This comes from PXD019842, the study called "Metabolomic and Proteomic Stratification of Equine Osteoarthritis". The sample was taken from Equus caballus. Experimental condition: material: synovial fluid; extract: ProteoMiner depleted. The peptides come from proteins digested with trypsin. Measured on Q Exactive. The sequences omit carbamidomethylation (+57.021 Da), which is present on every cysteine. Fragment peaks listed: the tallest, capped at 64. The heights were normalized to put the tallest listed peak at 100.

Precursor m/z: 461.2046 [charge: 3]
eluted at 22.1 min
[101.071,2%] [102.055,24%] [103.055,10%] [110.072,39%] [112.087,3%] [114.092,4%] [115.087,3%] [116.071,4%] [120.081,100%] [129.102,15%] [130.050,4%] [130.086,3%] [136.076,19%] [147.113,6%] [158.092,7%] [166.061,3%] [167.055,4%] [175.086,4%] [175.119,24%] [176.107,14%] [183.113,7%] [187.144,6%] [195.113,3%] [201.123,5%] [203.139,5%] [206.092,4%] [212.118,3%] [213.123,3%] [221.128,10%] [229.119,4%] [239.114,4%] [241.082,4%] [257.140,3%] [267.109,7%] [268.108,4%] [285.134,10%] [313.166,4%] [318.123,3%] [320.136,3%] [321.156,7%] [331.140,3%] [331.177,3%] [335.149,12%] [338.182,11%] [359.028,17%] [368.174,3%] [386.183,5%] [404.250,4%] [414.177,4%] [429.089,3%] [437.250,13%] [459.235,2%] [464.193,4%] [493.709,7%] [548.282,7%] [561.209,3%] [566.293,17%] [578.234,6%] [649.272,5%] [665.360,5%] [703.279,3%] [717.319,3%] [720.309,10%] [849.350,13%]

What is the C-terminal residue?
Arginine, R.

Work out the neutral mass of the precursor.
M = (m/z − 1.00728) × 3 = 1380.592 Da.

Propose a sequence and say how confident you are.
FTFHEAANECR (0.99)

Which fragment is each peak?
120.081 imm F
110.072 imm H
175.119 y1+
102.055 imm E
849.350 y7+
335.149 y2+
720.309 y6+
221.128 a2+
285.134 FH internal
158.092 y1-NH3+
493.709 y8++
267.109 HE internal
578.234 y4+
386.183 TFH internal
649.272 y5+
464.193 y3+
414.177 FHE internal
239.114 HE-CO internal
318.123 y2-NH3+
257.140 FH-CO internal
112.087 imm R-NH3
368.174 TFH-H2O internal
703.279 y6-NH3+
561.209 y4-NH3+

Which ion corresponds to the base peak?
Identity of m/z 120.081: imm F - the immonium ion of phenylalanine.

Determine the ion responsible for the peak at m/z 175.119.
Ion: y1+. m/z: 175.119. Corresponds to the last residue (R), charge 1+.

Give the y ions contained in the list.
y1, y2, y3, y4, y5, y6, y7 and y8.

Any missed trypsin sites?
Missed sites: 0.